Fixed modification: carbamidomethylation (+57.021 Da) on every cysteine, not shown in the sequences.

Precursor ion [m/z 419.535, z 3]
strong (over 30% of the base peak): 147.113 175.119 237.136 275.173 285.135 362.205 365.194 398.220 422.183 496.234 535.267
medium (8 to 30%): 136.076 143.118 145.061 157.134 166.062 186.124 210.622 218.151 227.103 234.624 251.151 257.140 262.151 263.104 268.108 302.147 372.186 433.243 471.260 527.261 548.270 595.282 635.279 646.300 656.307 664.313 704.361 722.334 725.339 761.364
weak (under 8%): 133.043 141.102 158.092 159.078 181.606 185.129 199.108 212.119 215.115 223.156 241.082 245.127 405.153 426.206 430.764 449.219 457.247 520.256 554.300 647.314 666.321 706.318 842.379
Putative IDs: {"VHQMPELCSR": "almost certain"}
Theoretical neutral mass: 1255.5802 Da | Intensity explained: 31% | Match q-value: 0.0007 | Organism: Bombyx mori | Neutral mass: 1255.583 Da | Order taken from the database: V1-H2
Explained peaks:
| m/z | ion |
|---|---|
| 365.194 | b3 |
| 422.183 | y3 |
| 175.119 | y1 |
| 535.267 | y4 |
| 237.136 | b2 |
| 496.234 | b4 |
| 646.300 | y5-18 |
| 761.364 | y6 |
| 664.313 | y5 |
| 262.151 | y2 |
| 722.334 | b6 |
| 133.043 | imm C(cam) |
| 158.092 | y1-17 |
| 245.127 | y2-17 |
| 405.153 | y3-17 |
Apparently also in the isolation window: FHIEEEGKGVDASGAK [z=4] - y1 147.113, y2 218.151, y3 275.173, b2 285.135, y4 362.205, b3 398.220, y5 433.243, b4 527.261, y6 548.270, b5 656.307, y8 704.361

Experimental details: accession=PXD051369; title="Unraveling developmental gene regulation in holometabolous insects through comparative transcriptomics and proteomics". Origin (species): Bombyx mori. Sample conditions: material: whole animal; time: pupa, day 3 post-pupation; stage: pupa. Cleavage enzyme: trypsin. Spectra from Orbitrap Exploris 480, fragmentation method HCD.